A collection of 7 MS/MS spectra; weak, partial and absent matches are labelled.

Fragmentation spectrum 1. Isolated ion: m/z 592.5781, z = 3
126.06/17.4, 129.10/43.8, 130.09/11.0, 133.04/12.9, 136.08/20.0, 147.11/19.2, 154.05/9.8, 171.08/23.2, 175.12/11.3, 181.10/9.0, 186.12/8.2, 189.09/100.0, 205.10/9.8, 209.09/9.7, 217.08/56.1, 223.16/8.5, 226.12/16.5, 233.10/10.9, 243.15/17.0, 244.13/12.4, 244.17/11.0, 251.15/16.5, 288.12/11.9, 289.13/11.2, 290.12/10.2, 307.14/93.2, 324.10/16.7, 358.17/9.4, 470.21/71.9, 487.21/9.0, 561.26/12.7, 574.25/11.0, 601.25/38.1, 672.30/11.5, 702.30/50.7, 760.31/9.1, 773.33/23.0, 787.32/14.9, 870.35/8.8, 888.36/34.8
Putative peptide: SENKN[Deamidated]EGQDATMYC[Carbamidomethyl]K
How sure: 0.60
Other possibilities: SEN[Deamidated]KNEGQDATMYC[Carbamidomethyl]K (0.40)
The peaks do not settle the modification site.
Neutral mass: 1774.712 Da
Fragment annotation (best match): y1-H2O = 129.10 | y1-NH3 = 130.09 | imm C(cam) = 133.04 | imm Y = 136.08 | y1 = 147.11 | a2 = 189.09 | int TM-CO = 205.10 | b2 = 217.08 | int TM = 233.10 | int NK = 243.15 | int KN[Deamidated] = 244.13 | int DAT = 288.12 | y2-H2O = 289.13 | y2-NH3 = 290.12 | y2 = 307.14 | int YC[Carbamidomethyl] = 324.10 | int NKN[Deamidated] = 358.17 | y3 = 470.21 | int ENKN[Deamidated] = 487.21 | b5 = 574.25 | y4 = 601.25 | y5 = 702.30 | b7 = 760.31 | y6 = 773.33 | precursor^2 = 888.36

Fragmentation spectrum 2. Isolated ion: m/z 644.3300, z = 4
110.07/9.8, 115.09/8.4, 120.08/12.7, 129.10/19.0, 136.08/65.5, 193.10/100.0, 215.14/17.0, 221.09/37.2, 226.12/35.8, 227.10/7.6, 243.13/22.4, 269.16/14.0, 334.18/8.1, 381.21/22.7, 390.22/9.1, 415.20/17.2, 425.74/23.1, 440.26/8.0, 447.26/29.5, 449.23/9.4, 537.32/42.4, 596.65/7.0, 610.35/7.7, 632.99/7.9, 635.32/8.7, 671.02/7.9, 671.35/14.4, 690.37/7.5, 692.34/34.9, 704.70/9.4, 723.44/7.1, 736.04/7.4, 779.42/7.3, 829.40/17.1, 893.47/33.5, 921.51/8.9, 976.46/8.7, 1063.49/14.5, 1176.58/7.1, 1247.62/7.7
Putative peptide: GYLETPQPEKALALSFHGWSGTGK
How sure: 0.99
PTMs: none
Calculated mass: 2573.2914 Da
Error: -0.2 ppm
Explained intensity: 72%
Neutral mass: 2573.291 Da
Fragment annotation: imm H = 110.07 | imm F = 120.08 | y1-H2O = 129.10 | imm Y = 136.08 | a2 = 193.10 | int LE-CO = 215.14 | b2 = 221.09 | int PQ = 226.12 | int PE = 227.10 | int LE = 243.13 | b3 = 334.18 | y8^2 = 415.20 | y5 = 449.23 | int PEKALA = 610.35 | y6 = 635.32 | y19^3 = 671.02 | y19^3 M+1 = 671.35 | y7 = 692.34 | y20^3 = 704.70 | y8 = 829.40 | y17^2 = 893.47 | y9 = 976.46 | y10 = 1063.49 | y11 = 1176.58 | y12 = 1247.62

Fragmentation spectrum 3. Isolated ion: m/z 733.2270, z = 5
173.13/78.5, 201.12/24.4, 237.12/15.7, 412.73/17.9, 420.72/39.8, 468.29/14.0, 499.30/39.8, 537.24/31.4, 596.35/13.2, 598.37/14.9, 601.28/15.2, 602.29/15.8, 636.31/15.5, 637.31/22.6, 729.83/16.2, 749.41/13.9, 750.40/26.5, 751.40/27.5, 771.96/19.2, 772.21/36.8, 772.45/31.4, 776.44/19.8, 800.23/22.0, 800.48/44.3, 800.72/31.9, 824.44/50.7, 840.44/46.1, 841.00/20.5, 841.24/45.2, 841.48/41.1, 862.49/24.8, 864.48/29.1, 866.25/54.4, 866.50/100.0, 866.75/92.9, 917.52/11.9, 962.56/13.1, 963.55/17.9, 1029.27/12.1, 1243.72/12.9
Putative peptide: SLTYLSILRNPVTNKKHYRLYVIYKVPQVR
How sure: 0.60
Neutral mass: 3661.099 Da
Fragment annotation: a2 = 173.13 | b2 = 201.12 | y4 = 499.30 | y5 = 598.37 | precursor-NH3^5 = 729.83 | y14^2 = 917.52

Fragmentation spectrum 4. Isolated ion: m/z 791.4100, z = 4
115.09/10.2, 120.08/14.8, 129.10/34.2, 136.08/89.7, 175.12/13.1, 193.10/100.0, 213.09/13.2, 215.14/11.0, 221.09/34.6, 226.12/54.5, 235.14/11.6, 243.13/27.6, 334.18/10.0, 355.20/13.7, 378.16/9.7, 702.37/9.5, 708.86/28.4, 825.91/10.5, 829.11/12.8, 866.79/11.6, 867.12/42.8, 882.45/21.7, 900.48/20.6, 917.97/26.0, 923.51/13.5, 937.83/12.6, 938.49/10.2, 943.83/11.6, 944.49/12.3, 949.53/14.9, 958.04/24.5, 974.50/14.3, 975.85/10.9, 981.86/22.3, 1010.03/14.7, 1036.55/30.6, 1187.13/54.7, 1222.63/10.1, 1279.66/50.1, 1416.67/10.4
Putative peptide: GYLETPQPEKALALSFHGWSGTGKNFVAR with an M+1 precursor
How sure: 0.90
PTMs: none
Calculated mass: 3160.6094 Da
Explained intensity: 76%
Neutral mass: 3161.611 Da (M+1 peak)
Fragment annotation: imm F = 120.08 | imm Y = 136.08 | y1 = 175.12 | a2 = 193.10 | int LE-CO = 215.14 | b2 = 221.09 | int PQ = 226.12 | int LE = 243.13 | b3 = 334.18 | int PEK = 355.20 | y13^2 = 708.86 | y15^2 = 825.91 | y24^3 = 866.79 | y24^3 M+1 = 867.12 | y16^2 = 882.45 | y25^3 = 900.48 | y17^2 = 917.97 | y9 = 949.53 | y18^2 = 974.50 | y19^2 = 1010.03 | y10 = 1036.55 | y22^2 = 1187.13 | y11 = 1222.63 | y12 = 1279.66

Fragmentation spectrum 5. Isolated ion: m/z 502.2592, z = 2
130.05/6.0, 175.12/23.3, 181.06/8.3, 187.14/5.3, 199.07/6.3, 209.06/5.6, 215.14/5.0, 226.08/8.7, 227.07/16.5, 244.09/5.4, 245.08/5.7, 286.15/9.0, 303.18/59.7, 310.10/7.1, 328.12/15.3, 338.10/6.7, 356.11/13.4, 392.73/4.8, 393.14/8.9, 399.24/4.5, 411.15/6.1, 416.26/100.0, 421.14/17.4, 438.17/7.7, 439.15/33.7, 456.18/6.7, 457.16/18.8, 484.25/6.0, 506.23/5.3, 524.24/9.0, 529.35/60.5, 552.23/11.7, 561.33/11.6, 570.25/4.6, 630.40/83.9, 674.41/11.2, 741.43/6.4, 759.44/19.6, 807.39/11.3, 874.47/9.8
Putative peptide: EN[Deamidated]ETLIQR
How sure: 0.99
PTMs: deamidation on N2
Calculated mass: 1002.4982 Da
Error: +5.6 ppm
Explained intensity: 67%
Neutral mass: 1002.504 Da
Fragment annotation: y1 = 175.12 | int TL-CO = 187.14 | int TL = 215.14 | b2-H2O = 227.07 | b2 = 245.08 | y2-NH3 = 286.15 | y2 = 303.18 | b3-H2O = 356.11 | y3-NH3 = 399.24 | y3 = 416.26 | b4-H2O = 457.16 | y4 = 529.35 | b5-H2O = 570.25 | y5 = 630.40 | y6-H2O = 741.43 | y6 = 759.44 | y7 = 874.47

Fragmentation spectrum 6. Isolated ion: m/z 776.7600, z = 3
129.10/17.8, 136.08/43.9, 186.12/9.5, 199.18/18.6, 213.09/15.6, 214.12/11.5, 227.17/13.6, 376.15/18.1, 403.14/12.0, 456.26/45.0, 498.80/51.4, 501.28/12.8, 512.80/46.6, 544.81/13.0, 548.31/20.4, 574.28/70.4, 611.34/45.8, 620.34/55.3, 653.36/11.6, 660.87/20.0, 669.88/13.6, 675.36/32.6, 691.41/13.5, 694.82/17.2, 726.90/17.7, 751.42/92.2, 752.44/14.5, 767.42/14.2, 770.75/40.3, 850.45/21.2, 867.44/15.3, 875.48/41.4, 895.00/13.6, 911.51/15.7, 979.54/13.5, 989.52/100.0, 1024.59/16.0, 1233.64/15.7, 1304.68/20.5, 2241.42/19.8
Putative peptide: KAGLAHLYGIAGSVNVTGDEVKK with an M+1 precursor
How sure: 0.90
PTMs: none
Calculated mass: 2326.2645 Da
Explained intensity: 57%
Neutral mass: 2327.258 Da (M+1 peak)
Fragment annotation: y1-H2O = 129.10 | imm Y = 136.08 | int VN-CO = 186.12 | int VN = 214.12 | int TGDE = 403.14 | b9^2 = 456.26 | b10^2 = 512.80 | b11^2 = 548.31 | b13-H2O^2 = 611.34 | b13^2 = 620.34 | b14-H2O^2 = 660.87 | b14^2 = 669.88 | y6 = 675.36 | b7 = 691.41 | b15^2 = 726.90 | b16-H2O^2 = 767.42 | precursor-NH3^3 = 770.75 | y8 = 875.48 | b9 = 911.51 | y9 = 989.52 | b10 = 1024.59

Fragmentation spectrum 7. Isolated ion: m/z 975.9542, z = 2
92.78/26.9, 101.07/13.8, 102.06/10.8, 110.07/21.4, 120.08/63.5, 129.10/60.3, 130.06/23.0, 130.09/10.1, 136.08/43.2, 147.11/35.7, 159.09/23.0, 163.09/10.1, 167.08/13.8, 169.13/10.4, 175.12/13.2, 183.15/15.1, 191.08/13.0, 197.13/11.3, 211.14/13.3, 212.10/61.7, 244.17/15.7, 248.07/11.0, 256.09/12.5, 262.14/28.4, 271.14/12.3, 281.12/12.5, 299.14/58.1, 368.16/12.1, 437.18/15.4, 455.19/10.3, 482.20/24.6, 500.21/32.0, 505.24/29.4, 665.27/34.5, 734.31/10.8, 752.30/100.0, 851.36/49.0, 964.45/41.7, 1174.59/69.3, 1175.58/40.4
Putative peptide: [Carbamyl]-FSPNSSNPIIVSC[Carbamidomethyl]GWDK
How sure: 0.99
PTMs: carbamylation on the N-terminus and carbamidomethylation on C13
Calculated mass: 1949.8942 Da
Error: -0.2 ppm
Explained intensity: 69%
Neutral mass: 1949.894 Da
Fragment annotation: imm F = 120.08 | y1-H2O = 129.10 | y1-NH3 = 130.09 | y1 = 147.11 | imm W = 159.09 | a1 = 163.09 | int PI-CO = 183.15 | b1 = 191.08 | int PI = 211.14 | int PN = 212.10 | int SC[Carbamidomethyl] = 248.07 | y2 = 262.14 | int SPN-H2O = 281.12 | int SPN = 299.14 | int PNSSN = 500.21 | y4 = 505.24 | y5 = 665.27 | y6 = 752.30 | y7 = 851.36 | y8 = 964.45 | y10 = 1174.59

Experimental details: Biological source: Homo sapiens. The protein sample was treated with trypsin for digestion. The data were collected using HCD fragmentation.